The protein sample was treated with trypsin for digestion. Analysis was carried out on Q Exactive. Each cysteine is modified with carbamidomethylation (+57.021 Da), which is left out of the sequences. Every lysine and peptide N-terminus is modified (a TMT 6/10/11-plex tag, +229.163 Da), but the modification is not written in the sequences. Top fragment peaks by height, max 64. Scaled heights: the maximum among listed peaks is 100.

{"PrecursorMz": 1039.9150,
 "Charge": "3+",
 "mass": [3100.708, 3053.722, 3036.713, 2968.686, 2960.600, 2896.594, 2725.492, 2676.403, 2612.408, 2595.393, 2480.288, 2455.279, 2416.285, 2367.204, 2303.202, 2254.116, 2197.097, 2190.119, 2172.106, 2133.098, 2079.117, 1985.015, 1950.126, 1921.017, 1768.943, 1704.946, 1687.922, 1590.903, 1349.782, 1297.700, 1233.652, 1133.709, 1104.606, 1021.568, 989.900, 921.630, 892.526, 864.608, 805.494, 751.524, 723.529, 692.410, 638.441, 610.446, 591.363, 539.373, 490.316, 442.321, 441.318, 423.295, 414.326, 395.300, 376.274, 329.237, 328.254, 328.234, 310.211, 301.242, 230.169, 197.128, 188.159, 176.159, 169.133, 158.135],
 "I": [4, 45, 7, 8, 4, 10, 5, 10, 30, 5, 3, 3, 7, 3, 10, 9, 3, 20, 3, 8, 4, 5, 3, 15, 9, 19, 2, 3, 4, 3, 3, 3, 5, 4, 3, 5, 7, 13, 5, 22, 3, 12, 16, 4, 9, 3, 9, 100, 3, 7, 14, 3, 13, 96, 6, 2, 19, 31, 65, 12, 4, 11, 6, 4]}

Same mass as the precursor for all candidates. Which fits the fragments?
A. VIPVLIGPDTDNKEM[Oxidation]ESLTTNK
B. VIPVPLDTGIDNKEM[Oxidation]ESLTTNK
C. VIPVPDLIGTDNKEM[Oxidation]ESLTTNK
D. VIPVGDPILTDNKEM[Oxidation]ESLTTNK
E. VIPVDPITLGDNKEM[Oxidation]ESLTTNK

Option A. b and y ions matched to peaks: 24 for A, 16 for B, 18 for C, 18 for D and 16 for E.

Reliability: firm, 99%
Ion assignments: 169.133 (int. PV-CO), 197.128 (int. PV), 230.169 (whole tag), 301.242 (a1), 310.211 (int. IPV), 329.237 (b1), 376.274 (y1), 414.326 (a2), 423.295 (int. IPVL), 442.321 (b2), 490.316 (y2), 539.373 (b3), 591.363 (y3), 610.446 (a4), 638.441 (b4), 692.410 (y4), 723.529 (a5), 751.524 (b5), 805.494 (y5), 864.608 (b6), 892.526 (y6), 921.630 (b7), 1021.568 (y7), 1104.606 (b16-H2O++), 1133.709 (b9), 1233.652 (y9-CH4SO), 1349.782 (b11), 1590.903 (y10-CH4SO), 1704.946 (y11-CH4SO), 1768.943 (y11), 1921.017 (y13-CH4SO), 1950.126 (b14), 1985.015 (y13), 2133.098 (y15-CH4SO), 2190.119 (y16-CH4SO), 2197.097 (y15), 2254.116 (y16), 2303.202 (y17-CH4SO), 2367.204 (y17), 2416.285 (y18-CH4SO), 2480.288 (y18), 2612.408 (y20-CH4SO), 2676.403 (y20), 2725.492 (y21-CH4SO)